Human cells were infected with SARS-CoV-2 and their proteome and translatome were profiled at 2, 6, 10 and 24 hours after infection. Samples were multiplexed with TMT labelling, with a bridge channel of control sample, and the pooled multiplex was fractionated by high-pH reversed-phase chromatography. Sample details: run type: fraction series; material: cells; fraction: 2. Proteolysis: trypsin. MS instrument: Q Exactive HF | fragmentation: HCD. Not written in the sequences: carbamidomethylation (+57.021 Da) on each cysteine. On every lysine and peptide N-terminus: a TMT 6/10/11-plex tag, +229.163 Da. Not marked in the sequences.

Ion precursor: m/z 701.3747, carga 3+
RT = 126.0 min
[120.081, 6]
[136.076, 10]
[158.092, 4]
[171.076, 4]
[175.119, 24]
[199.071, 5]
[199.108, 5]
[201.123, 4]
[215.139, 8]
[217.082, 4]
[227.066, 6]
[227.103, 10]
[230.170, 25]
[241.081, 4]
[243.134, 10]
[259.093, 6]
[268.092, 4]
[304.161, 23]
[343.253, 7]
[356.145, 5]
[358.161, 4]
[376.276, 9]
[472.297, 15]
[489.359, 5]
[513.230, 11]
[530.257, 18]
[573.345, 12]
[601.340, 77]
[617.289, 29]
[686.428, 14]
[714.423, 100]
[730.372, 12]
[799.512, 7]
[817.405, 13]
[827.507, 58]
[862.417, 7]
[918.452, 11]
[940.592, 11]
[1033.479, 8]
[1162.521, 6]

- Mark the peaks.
  y(1)-17 (158.092), y(1) (175.119), internal DT-18 (199.071), internal PE-28 (199.108), internal SL (201.123), internal EL-28 (215.139), internal DT (217.082), internal PE (227.103), intact tag (230.170), internal EE-18 (241.081), internal EL (243.134), internal EE (259.093), y(2) (304.161), b(1) (343.253), internal PEE (356.145), internal LED (358.161), b(2) (472.297), y(4)-17 (513.230), y(4) (530.257), a(3) (573.345), b(3) (601.340), y(5) (617.289), a(4) (686.428), b(4) (714.423), y(6) (730.372), a(5) (799.512), y(7) (817.405), b(5) (827.507), y(8) (918.452), b(6) (940.592), y(9) (1033.479), y(10) (1162.521)

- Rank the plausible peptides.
  LEELILEDTSLSPEER (confidence 99%)

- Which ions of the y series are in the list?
  y1, y2, y4, y5, y6, y7, y8, y9 and y10.